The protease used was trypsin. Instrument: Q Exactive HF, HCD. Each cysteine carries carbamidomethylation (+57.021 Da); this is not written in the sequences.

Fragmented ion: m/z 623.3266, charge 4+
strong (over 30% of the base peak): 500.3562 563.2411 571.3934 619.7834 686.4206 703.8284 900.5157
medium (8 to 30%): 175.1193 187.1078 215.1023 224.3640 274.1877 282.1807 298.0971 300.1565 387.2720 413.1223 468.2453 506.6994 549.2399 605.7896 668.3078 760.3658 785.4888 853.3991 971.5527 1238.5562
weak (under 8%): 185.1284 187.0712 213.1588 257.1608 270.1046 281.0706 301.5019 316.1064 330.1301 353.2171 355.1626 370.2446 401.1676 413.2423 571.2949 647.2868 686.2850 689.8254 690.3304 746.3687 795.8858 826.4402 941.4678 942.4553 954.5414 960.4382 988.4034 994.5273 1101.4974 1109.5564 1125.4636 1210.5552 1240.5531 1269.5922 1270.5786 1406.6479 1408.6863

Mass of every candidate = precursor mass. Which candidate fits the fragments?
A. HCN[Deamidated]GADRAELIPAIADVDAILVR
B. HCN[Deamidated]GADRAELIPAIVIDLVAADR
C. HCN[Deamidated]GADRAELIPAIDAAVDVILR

Candidate A. The b and y ions that match come to 21 for A, 13 for B and 16 for C.

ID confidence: very strong, 98%
Fragment matches:
- y6, 686.4206
- b11²⁺, 619.7834
- b13²⁺, 703.8284
- y5, 571.3934
- b10²⁺, 563.2411
- y8, 900.5157
- y4, 500.3562
- y9, 971.5527
- y3, 387.2720
- y7, 785.4888
- internal PAIAD, 468.2453
- y1, 175.1193
- b2, 298.0971
- b11, 1238.5562
- internal DV-CO, 187.1078
- y2, 274.1877
- internal IAD, 300.1565
- b12²⁺, 668.3078
- b9²⁺, 506.6994
- b3, 413.1223
- b14²⁺, 760.3658
- b16²⁺, 853.3991
- internal IPA, 282.1807
- internal DV, 215.1023
- internal AD, 187.0712
- internal AI, 185.1284
- y2-NH3, 257.1608
- internal ADVD, 401.1676
- y3-NH3, 370.2446
- internal DAIL, 413.2423
- b15²⁺, 795.8858
- internal PAIA, 353.2171
- internal DVD, 330.1301
- b13, 1406.6479
- internal LV, 213.1588
- a2, 270.1046